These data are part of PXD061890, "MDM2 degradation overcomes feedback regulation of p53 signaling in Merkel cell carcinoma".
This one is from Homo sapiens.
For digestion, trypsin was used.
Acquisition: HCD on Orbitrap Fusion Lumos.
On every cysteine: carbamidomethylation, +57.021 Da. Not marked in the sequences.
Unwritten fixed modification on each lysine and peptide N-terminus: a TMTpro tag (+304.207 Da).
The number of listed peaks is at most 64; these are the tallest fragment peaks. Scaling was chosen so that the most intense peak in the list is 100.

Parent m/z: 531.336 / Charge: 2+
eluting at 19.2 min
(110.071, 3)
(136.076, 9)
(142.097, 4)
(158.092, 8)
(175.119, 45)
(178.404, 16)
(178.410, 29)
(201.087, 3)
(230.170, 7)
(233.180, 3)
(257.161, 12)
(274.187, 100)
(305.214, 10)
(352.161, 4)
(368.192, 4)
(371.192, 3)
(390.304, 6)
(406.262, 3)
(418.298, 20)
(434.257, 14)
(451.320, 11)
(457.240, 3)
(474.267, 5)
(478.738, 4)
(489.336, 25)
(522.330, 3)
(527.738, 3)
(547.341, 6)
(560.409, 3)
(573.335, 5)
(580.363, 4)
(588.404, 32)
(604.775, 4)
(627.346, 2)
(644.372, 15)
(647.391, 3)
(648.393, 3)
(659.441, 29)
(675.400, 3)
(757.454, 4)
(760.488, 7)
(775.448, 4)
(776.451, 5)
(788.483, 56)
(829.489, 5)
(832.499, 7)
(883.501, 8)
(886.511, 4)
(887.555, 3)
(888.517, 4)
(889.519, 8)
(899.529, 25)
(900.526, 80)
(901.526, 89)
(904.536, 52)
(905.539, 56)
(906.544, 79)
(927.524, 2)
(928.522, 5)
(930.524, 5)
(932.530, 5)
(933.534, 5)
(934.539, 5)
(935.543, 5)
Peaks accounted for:
m/z 175.119: y1 +R
m/z 274.187: y2 +V
m/z 474.267: y4 +AE
m/z 573.335: y5 +V
m/z 644.372: y6 +A
m/z 418.298: b1 +L
m/z 489.336: b2 +A
m/z 588.404: b3 +V
m/z 659.441: b4 +A
m/z 788.483: b5 +E
m/z 887.555: b6 +V
m/z 158.092: y1-NH3
m/z 257.161: y2-NH3
m/z 457.240: y4-NH3
m/z 627.346: y6-NH3
m/z 390.304: a1
m/z 560.409: a3
m/z 760.488: a5
m/z 522.330: parent-H2O 2+
m/z 371.192: internal-AVAE
m/z 305.214: intact tag
Call: LAVAEVR
Reliability: very high
Mods: only the fixed ones | Elemental formula: C41[13C]7H85N11[15N]2O13 | Calculated monoisotopic mass: 1060.6565 Da | Matched intensity: 39% | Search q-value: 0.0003 | From protein: Nucleoprotein TPR (TPR, P12270) | Protein positions: 774-780 | Precursor neutral mass: 1060.657 Da | Stretches of unproven order: none